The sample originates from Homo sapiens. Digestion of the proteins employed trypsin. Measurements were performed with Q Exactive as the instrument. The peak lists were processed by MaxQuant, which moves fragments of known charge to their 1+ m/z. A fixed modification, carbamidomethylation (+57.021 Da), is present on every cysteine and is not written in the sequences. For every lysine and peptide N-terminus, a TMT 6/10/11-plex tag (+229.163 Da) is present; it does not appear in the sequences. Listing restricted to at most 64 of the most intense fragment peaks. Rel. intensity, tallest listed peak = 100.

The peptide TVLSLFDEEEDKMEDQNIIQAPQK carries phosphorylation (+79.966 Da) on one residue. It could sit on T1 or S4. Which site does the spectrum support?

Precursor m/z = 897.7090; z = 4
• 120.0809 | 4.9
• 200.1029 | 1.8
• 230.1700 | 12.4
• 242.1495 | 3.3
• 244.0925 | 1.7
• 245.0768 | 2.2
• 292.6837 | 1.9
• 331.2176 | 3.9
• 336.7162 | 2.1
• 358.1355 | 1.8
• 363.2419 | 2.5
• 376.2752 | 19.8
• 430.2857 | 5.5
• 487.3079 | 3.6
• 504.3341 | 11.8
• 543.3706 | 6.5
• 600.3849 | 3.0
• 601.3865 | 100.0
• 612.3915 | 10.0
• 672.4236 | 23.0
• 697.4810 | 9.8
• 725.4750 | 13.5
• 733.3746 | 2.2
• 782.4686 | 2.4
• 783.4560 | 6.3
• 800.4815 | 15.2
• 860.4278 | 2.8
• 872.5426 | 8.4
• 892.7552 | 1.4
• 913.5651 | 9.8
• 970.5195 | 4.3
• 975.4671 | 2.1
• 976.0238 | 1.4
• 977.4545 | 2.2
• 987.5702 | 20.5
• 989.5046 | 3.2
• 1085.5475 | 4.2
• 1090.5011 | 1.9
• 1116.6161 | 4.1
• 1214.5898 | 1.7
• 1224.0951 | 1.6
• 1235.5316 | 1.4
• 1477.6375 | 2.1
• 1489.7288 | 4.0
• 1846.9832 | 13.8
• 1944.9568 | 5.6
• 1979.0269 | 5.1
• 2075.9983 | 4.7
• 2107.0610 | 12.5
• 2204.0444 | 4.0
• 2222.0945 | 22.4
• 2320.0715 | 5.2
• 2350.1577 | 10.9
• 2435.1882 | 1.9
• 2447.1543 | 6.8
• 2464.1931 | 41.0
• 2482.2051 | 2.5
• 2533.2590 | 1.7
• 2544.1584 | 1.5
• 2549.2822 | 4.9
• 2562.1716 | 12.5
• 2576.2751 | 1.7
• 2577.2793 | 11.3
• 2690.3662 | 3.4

The modification is assigned to S4: TVLS(ph)LFDEEEDKMEDQNIIQAPQK. Ion(s) b1 at 331.2176, b2 at 430.2857 and b3 at 543.3706: match for S4, no match for T1.

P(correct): 99%
Annotated peaks:
* 376.2752 = y1
* 504.3341 = y2
* 601.3865 = y3
* 672.4236 = y4
* 336.7162 = y4^2
* 800.4815 = y5
* 913.5651 = y6
* 331.2176 = b1
* 430.2857 = b2
* 543.3706 = b3
* 970.5195 = b6
* 1085.5475 = b7
* 1214.5898 = b8
* 1944.9568 = b12
* 2075.9983 = b13
* 2320.0715 = b15
* 2562.1716 = b17
* 487.3079 = y2-NH3
* 292.6837 = y3-NH3^2
* 783.4560 = y5-NH3
* 612.3915 = b4-H3PO4
* 725.4750 = b5-H3PO4
* 872.5426 = b6-H3PO4
* 987.5702 = b7-H3PO4
* 1116.6161 = b8-H3PO4
* 1489.7288 = b11-H3PO4
* 1846.9832 = b12-H3PO4
* 2107.0610 = b14-H3PO4
* 2222.0945 = b15-H3PO4
* 2350.1577 = b16-H3PO4
* 2464.1931 = b17-H3PO4
* 2544.1584 = b17-H2O
* 2577.2793 = b18-H3PO4
* 2690.3662 = b19-H3PO4
* 200.1029 = internal QA
* 242.1495 = internal IQ
* 244.0925 = internal DQ
* 245.0768 = internal DE
* 358.1355 = internal DQN
* 733.3746 = internal EDKM
* 120.0809 = F immonium
* 230.1700 = tag ion